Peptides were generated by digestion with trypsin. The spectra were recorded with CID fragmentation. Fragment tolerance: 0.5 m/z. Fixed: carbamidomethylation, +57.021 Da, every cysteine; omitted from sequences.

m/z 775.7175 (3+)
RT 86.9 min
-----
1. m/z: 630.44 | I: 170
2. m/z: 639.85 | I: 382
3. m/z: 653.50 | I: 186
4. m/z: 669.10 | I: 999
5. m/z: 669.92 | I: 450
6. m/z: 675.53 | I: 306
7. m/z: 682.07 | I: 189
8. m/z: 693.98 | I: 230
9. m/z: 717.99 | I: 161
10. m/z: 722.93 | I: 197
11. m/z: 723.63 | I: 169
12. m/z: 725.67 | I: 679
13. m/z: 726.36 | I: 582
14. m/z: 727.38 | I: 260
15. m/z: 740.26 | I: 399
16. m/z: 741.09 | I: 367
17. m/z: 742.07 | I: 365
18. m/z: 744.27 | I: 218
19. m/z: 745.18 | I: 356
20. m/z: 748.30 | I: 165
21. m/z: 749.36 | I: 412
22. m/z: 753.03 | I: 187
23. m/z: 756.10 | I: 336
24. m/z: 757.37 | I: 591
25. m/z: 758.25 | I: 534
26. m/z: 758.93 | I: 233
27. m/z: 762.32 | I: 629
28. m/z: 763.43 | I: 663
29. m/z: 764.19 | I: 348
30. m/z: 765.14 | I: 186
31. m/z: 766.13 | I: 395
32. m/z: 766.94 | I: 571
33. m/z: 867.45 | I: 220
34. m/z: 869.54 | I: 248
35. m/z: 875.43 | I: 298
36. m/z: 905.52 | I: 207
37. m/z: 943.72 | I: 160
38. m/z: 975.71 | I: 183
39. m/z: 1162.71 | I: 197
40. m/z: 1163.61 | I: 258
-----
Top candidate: TDFLDGILTAQYNENDLNLR (high)
Monoisotopic mass: 2324.1285 Da | Error: +1.0 ppm | Share of listed intensity explained: 21% | Neutral mass: 2324.131 Da | Residues the ladder does not order: T1-D5, G6-I7, Q11-N15, D16-R20
Fragment annotation: 630.44 [y5], 639.85 [y10++], 675.53 [y11++], 725.67 [y12++], 744.27 [y6 or b7-H2O], 762.32 [b7], 867.45 [y15++], 875.43 [b8]